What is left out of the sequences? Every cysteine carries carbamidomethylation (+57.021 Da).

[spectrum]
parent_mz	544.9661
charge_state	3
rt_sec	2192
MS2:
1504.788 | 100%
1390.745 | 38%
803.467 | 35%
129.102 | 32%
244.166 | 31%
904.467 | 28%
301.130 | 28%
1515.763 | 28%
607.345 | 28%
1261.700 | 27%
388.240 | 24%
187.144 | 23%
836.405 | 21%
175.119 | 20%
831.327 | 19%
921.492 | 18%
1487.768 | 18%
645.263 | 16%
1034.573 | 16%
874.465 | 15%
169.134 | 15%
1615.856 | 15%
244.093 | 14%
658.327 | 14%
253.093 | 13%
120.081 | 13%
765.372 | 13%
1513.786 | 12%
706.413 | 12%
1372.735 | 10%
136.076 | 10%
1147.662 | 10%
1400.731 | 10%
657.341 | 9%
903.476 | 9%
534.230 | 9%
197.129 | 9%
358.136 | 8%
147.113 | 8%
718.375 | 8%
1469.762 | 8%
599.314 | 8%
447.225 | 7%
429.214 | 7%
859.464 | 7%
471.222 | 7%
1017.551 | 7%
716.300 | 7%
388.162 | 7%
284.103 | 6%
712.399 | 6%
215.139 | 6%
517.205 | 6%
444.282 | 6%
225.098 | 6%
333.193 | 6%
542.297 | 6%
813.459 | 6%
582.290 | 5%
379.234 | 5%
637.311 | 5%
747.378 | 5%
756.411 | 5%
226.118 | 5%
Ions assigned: 120.081 (imm. F); 175.119 (y1); 226.118 (b2-17); 244.093 (int(NE)); 358.136 (int(NEN)); 388.240 (y3); 471.222 (int(NENL)); 582.290 (b5-17); 599.314 (b5); 657.341 (y6-18); 658.327 (y6-17); 712.399 (b6); 756.411 (y7-18); 859.464 (b7); 903.476 (y8-18); 904.467 (y8-17); 921.492 (y8); 1017.551 (y9-17); 1034.573 (y9); 1147.662 (y10); 1261.700 (y11); 1372.735 (y12-18); 1390.745 (y12); 1487.768 (y13-17); 1504.788 (y13)
Top candidate: KNENLIFVATDGRR [99%]
Modified residues: none
Chemical formula: C70H117N23O22
Monoisotopic mass: 1631.8744 Da
Precursor mass error: +1.3 ppm
Explained intensity: 46%
Bond coverage: 9 of 13
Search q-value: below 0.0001
Neutral mass: 1631.876 Da
Further peaks fit a co-eluting peptide: YHSEQADPVYSLPK [z=3] - 147.113 (y1); 244.166 (y2); 301.130 (b2); 388.162 (b3); 444.282 (y4); 517.205 (b4); 607.345 (y5); 645.263 (b5); 706.413 (y6); 716.300 (b6); 803.467 (y7); 831.327 (b7)

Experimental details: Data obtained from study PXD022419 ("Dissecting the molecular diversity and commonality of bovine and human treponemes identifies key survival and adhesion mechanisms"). Protein digestion was performed with trypsin. Instrument = Q Exactive.